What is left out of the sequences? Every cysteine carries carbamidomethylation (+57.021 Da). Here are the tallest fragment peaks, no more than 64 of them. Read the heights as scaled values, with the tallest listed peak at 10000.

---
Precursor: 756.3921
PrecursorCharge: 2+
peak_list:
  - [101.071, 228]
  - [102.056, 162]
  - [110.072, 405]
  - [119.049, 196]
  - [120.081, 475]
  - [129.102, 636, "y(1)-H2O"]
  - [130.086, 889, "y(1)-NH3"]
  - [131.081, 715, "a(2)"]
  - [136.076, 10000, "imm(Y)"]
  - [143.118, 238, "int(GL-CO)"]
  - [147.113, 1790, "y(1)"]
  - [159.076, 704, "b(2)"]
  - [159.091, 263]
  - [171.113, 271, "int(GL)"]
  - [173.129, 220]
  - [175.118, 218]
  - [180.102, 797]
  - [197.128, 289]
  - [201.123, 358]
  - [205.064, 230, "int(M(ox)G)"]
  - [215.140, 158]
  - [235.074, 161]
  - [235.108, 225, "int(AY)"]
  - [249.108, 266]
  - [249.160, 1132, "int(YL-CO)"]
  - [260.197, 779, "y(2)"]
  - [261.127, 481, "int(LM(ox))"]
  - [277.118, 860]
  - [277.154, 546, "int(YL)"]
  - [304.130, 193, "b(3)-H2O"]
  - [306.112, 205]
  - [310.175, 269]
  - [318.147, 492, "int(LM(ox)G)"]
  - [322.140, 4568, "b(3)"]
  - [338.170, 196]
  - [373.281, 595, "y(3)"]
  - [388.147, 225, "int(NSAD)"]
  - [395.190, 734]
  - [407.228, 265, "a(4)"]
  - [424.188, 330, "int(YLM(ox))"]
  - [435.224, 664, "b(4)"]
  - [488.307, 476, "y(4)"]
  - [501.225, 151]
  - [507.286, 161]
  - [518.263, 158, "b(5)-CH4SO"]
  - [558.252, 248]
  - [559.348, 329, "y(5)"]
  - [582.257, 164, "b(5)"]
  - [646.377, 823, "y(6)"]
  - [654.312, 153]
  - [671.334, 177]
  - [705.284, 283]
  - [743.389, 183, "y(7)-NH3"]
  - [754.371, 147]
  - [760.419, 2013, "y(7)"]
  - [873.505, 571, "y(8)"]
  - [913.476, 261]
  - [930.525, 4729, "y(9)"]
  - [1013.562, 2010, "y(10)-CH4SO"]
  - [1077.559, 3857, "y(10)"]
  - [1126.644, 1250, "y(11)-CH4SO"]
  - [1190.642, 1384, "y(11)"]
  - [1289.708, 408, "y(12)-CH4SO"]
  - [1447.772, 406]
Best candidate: SAYLM(ox)GLNSADLIK (tentative) or SAYLM(ox)GLNSADLLK (tentative)
The sequence fits with Ile and with Leu.
Precursor neutral mass: 1510.770 Da

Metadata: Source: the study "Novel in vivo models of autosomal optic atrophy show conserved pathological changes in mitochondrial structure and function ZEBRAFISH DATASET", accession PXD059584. The sample analysed here came from Danio rerio. Enzymatic digestion was performed using trypsin. The data come from Q Exactive. Processing: isotope clusters collapsed and converted to charge 1; other peaks left as measured.